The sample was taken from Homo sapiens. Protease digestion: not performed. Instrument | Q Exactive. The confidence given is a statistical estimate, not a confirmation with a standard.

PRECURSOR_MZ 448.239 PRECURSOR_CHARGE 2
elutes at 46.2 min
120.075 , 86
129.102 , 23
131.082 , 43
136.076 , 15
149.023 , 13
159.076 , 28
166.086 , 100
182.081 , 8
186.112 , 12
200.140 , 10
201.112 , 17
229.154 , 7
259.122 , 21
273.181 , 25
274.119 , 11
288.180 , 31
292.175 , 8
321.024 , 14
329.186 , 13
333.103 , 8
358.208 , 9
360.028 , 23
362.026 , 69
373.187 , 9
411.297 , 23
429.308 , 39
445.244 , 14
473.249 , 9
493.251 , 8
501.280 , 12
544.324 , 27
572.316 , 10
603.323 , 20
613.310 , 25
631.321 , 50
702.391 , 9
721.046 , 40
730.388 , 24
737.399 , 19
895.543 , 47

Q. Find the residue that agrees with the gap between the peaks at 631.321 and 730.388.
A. The observed gap, 99.067, agrees with the residue mass of valine (V), 99.068.

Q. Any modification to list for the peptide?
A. No reportable modification.

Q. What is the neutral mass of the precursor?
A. The m/z less the proton mass (1.00728), all multiplied by 2, is 894.463 Da.

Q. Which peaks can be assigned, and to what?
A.
131.08	a2+
159.08	b2+
166.09	y1+
358.21	b4+
373.19	internal SWV
445.24	b5+
473.25	internal AKSW
501.28	internal KSWV
603.32	a6+
613.31	b6-H2O+
631.32	b6+
702.39	a7+
730.39	b7+
737.40	y6+

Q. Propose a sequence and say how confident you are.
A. SAAKSWVF
Assignment confidence: very strong

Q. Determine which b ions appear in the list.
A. b2, b4, b5, b6 and b7.

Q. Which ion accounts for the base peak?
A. The peak at m/z 166.086 is assigned to y1+, which represents the last residue (F), charge 1+.

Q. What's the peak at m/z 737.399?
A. m/z 737.399 is assigned as y6+, that is, the last 6 residues (AKSWVF), charge 1+.

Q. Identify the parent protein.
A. C-C chemokine receptor type 7 (CCR7, P32248), residues 117 to 124.